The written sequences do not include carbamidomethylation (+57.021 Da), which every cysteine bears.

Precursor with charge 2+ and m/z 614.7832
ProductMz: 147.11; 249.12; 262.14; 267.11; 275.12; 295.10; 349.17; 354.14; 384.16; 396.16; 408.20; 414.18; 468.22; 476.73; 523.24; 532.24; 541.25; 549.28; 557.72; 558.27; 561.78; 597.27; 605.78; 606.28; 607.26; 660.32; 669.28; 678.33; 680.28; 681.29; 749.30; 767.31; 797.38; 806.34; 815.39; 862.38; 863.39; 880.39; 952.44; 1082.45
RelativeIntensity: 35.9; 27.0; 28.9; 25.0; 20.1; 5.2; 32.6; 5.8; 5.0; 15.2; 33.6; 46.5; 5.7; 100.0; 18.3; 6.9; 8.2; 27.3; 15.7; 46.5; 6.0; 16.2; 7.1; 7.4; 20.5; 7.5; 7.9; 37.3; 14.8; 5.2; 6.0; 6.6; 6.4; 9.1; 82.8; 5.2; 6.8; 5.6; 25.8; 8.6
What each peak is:
y1 147.11
y2 262.14
y3 349.17
y5 549.28
y6 678.33
y7 815.39
y7++ 408.20
y8 952.44
y8++ 476.73
y9++ 541.25
b3 414.18
b5 680.28
b6 767.31
b6++ 384.16
b7 880.39
b9 1082.45
y6-H2O 660.32
y7-H2O 797.38
y8-NH3++ 468.22
y9-H2O++ 532.24
b3-H2O 396.16
b6-H2O 749.30
b7-H2O 862.38
a2 249.12
precursor-H2O++ 605.78
precursor-NH3++ 606.28
int(EH) 267.11
int(HH) 275.12
int(HES) 354.14
Peptide: FEHHESLSDK (99%)
Mods: none | Chemical formula: C53H77N15O19 | Calculated monoisotopic mass: 1227.5520 Da | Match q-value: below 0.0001 | From protein: Protease SohB (B9G79_08230, A0A1Z3N7V7) | Organism: Bdellovibrio bacteriovorus

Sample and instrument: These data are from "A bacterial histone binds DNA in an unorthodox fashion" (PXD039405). Digestion of the proteins employed trypsin. These are HCD spectra.